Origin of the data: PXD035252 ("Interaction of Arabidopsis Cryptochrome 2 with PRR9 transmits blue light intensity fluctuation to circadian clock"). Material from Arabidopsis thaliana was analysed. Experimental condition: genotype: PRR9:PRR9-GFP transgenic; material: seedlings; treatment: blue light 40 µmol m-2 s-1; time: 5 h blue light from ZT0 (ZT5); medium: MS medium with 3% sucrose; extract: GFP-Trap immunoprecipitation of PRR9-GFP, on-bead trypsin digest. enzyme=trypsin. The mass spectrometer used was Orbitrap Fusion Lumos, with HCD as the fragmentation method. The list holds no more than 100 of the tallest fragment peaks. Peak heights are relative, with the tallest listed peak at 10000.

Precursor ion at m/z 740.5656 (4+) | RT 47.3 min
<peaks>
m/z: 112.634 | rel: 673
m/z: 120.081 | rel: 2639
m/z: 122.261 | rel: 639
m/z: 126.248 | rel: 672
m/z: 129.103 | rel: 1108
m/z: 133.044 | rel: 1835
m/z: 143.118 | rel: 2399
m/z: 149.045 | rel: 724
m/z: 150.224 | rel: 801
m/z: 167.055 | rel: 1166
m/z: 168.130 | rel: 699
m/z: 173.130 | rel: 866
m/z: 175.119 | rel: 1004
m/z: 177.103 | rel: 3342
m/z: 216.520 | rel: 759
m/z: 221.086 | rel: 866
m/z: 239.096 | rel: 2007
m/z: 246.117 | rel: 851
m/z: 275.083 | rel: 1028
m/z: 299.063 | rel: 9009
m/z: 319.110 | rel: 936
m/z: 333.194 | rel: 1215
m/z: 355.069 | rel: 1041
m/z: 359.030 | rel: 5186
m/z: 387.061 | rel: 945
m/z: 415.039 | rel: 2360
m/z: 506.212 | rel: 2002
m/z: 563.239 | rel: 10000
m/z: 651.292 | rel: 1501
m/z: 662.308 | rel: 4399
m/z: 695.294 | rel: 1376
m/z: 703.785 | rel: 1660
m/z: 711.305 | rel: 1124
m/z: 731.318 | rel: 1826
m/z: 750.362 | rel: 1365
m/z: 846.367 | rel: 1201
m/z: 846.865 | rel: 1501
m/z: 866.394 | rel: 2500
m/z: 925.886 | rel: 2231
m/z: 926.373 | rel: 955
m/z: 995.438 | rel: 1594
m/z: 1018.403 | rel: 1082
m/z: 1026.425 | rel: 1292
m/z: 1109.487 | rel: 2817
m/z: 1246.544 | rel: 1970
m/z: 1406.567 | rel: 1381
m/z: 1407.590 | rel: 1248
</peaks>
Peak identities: {"y(1) +R": 175.119, "y(4) +GNC[+57.0215]": 506.212, "y(5) +G": 563.239, "y(6) +V": 662.308, "y(8) +GF": 866.394, "y(9) +E": 995.438, "y(11) +HN": 1246.544, "y(12) +C[+57.0215]": 1406.567, "y(12)++": 703.785, "y(18)++": 1026.425, "b(2) +[+57.0215]-FK": 333.194, "b(5) +GTC[+57.0215]": 651.292, "b(6) +V": 750.362, "b(10)": 1109.487, "b(16)++": 925.886, "a(1)": 177.103, "internal NC[+57.0215]": 275.083, "internal GTC[+57.0215]": 319.110, "immonium F": 120.081, "immonium C(cam)": 133.044}
First choice: [+57.0215]-FKGTC[+57.0215]VSASNC[+57.0215]ANVC[+57.0215]HNEGFVGGNC[+57.0215]R
Reliability: medium
Neutral mass: 2958.233 Da